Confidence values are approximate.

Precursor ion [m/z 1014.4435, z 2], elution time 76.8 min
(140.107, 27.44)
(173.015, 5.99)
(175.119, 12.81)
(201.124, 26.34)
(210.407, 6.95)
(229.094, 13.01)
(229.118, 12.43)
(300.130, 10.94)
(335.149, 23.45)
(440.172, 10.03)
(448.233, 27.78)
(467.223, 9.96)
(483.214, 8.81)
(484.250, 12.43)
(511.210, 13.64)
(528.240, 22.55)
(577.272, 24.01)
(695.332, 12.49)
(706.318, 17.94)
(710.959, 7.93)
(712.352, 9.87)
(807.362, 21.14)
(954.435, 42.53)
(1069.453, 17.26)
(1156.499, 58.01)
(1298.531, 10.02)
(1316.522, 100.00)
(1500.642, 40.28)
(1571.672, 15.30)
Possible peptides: {"DLGGNAK[+56.0262]C[+57.0215]SDFTEEIC[+57.0215]R": "90%"}
PTMs: propionylation on K7, carbamidomethylation on C8 and carbamidomethylation on C16
Molecular formula: C82H130N24O32S2
Monoisotopic mass: 2026.8724 Da
Precursor mass error: +0.0 ppm
Share of listed intensity explained: 86%
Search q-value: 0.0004
Protein match: Isocitrate dehydrogenase [NAD] subunit alpha, mitochondrial (Idh3a, Q9D6R2)
Residues: 344-360
Species: Mus musculus
Precursor neutral mass: 2026.872 Da
Peak annotations:
| m/z | ion |
|---|---|
| 175.119 | y1 |
| 201.124 | a2 |
| 229.094 | int. GGN |
| 229.118 | b2 |
| 300.130 | int. GGNA |
| 335.149 | y2 |
| 440.172 | b5-NH3 |
| 448.233 | y3 |
| 511.210 | b6-NH3 |
| 528.240 | b6 |
| 577.272 | y4 |
| 695.332 | b7-NH3 |
| 706.318 | y5 |
| 712.352 | b7 |
| 807.362 | y6 |
| 954.435 | y7 |
| 1069.453 | y8 |
| 1156.499 | y9 |
| 1316.522 | y10 |
| 1500.642 | y11 |
| 1571.672 | y12 |

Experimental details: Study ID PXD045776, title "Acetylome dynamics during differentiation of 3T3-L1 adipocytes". The sample derives from Mus musculus. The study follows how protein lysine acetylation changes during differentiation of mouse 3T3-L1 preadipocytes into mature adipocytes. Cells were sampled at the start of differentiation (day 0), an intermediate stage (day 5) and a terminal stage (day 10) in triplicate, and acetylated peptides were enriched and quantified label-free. The sample: strain: 3T3-L1; material: differentiating adipocyte cells; extract: acetyl-lysine peptide immunoaffinity enrichment. Proteolysis: trypsin. Spectra were acquired on Q Exactive HF.